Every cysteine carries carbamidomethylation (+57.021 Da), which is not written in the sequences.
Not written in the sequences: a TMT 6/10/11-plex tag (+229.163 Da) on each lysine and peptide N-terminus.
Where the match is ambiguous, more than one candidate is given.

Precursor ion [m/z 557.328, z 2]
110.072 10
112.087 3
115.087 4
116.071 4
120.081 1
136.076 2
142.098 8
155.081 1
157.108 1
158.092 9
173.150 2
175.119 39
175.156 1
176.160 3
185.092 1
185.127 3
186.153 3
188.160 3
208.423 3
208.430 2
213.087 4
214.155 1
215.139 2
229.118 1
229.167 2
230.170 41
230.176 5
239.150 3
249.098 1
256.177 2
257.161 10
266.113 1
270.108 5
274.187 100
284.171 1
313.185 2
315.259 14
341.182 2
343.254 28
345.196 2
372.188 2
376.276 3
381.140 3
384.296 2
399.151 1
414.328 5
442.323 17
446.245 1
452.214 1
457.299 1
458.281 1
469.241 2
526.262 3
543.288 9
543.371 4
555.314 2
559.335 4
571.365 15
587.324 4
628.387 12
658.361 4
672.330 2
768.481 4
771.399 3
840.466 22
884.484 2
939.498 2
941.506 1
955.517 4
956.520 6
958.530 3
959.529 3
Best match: LVEGPDVR - near certain, 99%
PTMs: only the fixed ones; Molecular formula: C46[13C]4H85N12[15N]O15; Calculated mass: 1112.6393 Da; Share of listed intensity explained: 75%; Stretches of unproven order: P5-D6
Peak assignments: 112.087 -> Imm-R-NH3, 155.081 -> internal GP, 157.108 -> y1-H2O+, 158.092 -> y1-NH3+, 175.119 -> y1+, 185.092 -> internal PD-CO, 213.087 -> internal PD, 229.118 -> internal VE, 230.170 -> intact tag, 256.177 -> y2-H2O+, 257.161 -> y2-NH3+, 270.108 -> internal GPD, 274.187 -> y2+, 315.259 -> a1+, 343.254 -> b1+, 372.188 -> y3-NH3+, 399.151 -> internal EGPD, 414.328 -> a2+, 442.323 -> b2+, 469.241 -> y4-NH3+, 526.262 -> y5-NH3+, 543.288 -> y5+, 543.371 -> a3+, 571.365 -> b3+, 628.387 -> b4+, 672.330 -> y6+, 771.399 -> y7+, 840.466 -> b6+

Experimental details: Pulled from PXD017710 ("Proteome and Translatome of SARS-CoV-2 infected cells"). The biological source of the sample is Homo sapiens. Sample details: run type: fraction series; material: cells; fraction: 2. enzyme=trypsin. Mass spectrometer: Q Exactive HF. Fragmentation method: HCD.